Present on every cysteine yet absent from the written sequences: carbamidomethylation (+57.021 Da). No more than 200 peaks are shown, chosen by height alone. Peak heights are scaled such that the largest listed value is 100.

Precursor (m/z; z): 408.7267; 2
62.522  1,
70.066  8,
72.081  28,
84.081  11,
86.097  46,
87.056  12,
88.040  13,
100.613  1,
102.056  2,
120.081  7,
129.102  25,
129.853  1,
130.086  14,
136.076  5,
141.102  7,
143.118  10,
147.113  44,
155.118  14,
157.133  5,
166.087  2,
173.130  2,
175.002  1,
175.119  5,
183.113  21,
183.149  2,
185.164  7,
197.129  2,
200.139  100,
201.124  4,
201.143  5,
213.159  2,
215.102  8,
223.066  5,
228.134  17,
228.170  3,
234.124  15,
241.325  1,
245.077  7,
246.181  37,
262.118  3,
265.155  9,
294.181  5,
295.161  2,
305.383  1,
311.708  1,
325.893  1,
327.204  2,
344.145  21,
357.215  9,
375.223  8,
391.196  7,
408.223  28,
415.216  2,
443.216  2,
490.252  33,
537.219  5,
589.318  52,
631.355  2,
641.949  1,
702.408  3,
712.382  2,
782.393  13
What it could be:
#1 NLVDEVK	0.99
PTMs: none; Formula: C35H61N9O13; Precursor mass error: -0.0 ppm; Explained intensity: 72%; Bond coverage: 6 of 6; Protein match: alcohol dehydrogenase (BJF96_g4110, A0A2J8CIU0); Species: Verticillium dahliae; Observed mass: 815.439 Da; Order not fixed by the main ion series: none
Fragment assignments: 72.08 [imm. V]; 84.08 [imm. K-NH3]; 86.10 [imm. L/I]; 87.06 [a1]; 88.04 [imm. D]; 102.06 [imm. E]; 129.10 [y1-H2O]; 130.09 [y1-NH3]; 147.11 [y1]; 185.16 [int(LV-CO)]; 200.14 [a2]; 201.14 [a2 isotope]; 213.16 [int(LV)]; 215.10 [int(VD)]; 228.13 [b2]; 228.17 [y2-H2O]; 245.08 [int(DE)]; 246.18 [y2]; 295.16 [y5++]; 327.20 [b3]; 344.15 [int(VDE)]; 357.22 [y3-H2O]; 375.22 [y3]; 443.22 [int(VDEV)]; 490.25 [y4]; 589.32 [y5]; 702.41 [y6]

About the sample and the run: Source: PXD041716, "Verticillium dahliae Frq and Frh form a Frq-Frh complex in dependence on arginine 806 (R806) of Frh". Species sampled: Verticillium dahliae JR2. Experimental condition: strain: JR2; material: mycelium; medium: simulated xylem medium; time: 2 days; extract: GFP pull-down eluate. Protein cleavage by trypsin. The instrument in this experiment was Q Exactive HF. The peak lists were processed by MaxQuant, which moves fragments of known charge to their 1+ m/z.